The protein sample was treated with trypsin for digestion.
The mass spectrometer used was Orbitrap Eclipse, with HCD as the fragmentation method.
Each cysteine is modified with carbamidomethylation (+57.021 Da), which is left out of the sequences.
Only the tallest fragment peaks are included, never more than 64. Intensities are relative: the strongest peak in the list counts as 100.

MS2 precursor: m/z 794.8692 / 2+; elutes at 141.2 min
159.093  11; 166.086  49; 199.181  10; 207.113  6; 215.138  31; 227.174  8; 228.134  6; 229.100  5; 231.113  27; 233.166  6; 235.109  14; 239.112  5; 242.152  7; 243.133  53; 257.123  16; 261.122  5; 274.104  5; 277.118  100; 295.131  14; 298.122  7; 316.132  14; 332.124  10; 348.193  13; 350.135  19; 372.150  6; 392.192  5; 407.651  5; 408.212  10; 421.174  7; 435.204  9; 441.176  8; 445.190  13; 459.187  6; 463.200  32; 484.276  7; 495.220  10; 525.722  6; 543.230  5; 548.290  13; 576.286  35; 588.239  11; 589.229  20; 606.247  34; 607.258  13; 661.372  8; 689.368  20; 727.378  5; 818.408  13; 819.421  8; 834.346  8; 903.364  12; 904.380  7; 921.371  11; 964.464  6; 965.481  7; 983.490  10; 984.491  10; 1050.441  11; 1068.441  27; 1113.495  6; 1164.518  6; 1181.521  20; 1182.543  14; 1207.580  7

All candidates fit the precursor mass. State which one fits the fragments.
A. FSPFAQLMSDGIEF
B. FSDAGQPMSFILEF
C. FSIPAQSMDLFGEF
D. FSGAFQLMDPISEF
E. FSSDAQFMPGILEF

Best fit: B
b and y ion matches: 5 for A, 12 for B, 4 for C, 4 for D and 6 for E.

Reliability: 0.99
Identified fragments:
- y2-H2O, 277.12
- LE internal, 243.13
- y1, 166.09
- PMSFI internal, 576.29
- b6, 606.25
- PMSF internal, 463.20
- LE-CO internal, 215.14
- b10, 1068.44
- PMSFIL internal, 689.37
- b11, 1181.52
- b6-NH3, 589.23
- b3, 350.14
- AGQ internal, 257.12
- y2, 295.13
- b2, 235.11
- PMS internal, 316.13
- SFI internal, 348.19
- b9-H2O, 903.36
- b9, 921.37
- b10-H2O, 1050.44
- b6-H2O, 588.24
- IL-CO internal, 199.18
- b3-H2O, 332.12
- y8 isotope, 984.49
- y3, 408.21
- y8, 983.49
- b8, 834.35
- IL internal, 227.17
- y8-H2O, 965.48
- b4, 421.17
- PMS-H2O internal, 298.12
- b11-NH3, 1164.52
- DAGQ internal, 372.15
- a2, 207.11
- PM internal, 229.10
- SDA internal, 274.10